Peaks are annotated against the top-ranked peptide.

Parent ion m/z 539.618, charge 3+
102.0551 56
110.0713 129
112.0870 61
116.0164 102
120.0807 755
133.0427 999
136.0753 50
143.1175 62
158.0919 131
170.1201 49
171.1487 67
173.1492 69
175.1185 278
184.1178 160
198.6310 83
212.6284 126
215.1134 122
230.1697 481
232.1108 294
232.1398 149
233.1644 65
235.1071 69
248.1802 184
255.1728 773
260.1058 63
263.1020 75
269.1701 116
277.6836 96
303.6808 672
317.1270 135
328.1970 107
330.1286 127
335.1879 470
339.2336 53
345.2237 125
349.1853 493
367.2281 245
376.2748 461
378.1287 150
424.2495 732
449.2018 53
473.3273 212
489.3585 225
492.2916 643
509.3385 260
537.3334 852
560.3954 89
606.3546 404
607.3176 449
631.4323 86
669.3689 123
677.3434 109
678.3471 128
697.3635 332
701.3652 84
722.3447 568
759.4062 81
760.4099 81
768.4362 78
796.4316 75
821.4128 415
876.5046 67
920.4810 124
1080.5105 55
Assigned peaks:
mz,ion
175.1185,y1 +R
232.1398,y2 +G
345.2237,y3 +L
492.2916,y4 +F
607.3176,y5 +D
722.3447,y6 +D
821.4128,y7 +V
920.4810,y8 +V
1080.5105,y9 +C(cam)
367.2281,b1 +(tmt)-H
184.1178,b1++
424.2495,b2 +G
212.6284,b2++
537.3334,b3 +I
269.1701,b3++
697.3635,b4 +C(cam)
349.1853,b4++
796.4316,b5 +V
158.0919,y1-NH3
215.1134,y2-NH3
328.1970,y3-NH3
339.2336,a1
509.3385,a3
669.3689,a4
768.4362,a5
232.1108,int C(cam)V-CO
235.1071,int DF-CO
260.1058,int C(cam)V
263.1020,int DF
330.1286,int VDD
378.1287,int DDF
110.0713,imm H
112.0870,imm R-NH3
120.0807,imm F
133.0427,imm C(cam)
230.1697,intact tag
Peptide call: (tmt)-HGIC(cam)VVDDFLGR [99%]
Mods: a TMT 6/10/11-plex tag on the N-terminus and carbamidomethylation on C4
Formula: C68[13C]4H114N19[15N]O20S
Calculated mass: 1615.8344 Da
Intensity explained: 67%
Backbone bonds with an ion: 11 of 11
Organism: Mus musculus
Precursor neutral mass: 1615.832 Da
Residues whose order the peaks leave open: none

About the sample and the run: Material from Mus musculus was analysed. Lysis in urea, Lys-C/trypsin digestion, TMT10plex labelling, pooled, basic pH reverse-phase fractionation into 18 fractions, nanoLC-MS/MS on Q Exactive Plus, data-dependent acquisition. Sample conditions: material: primary lung fibroblasts; tmt channels: control, hypoosmotic, hyperosmotic, low temperature, high temperature (duplicates) mixed in one run. Cleaved with trypsin. Fragmented by HCD.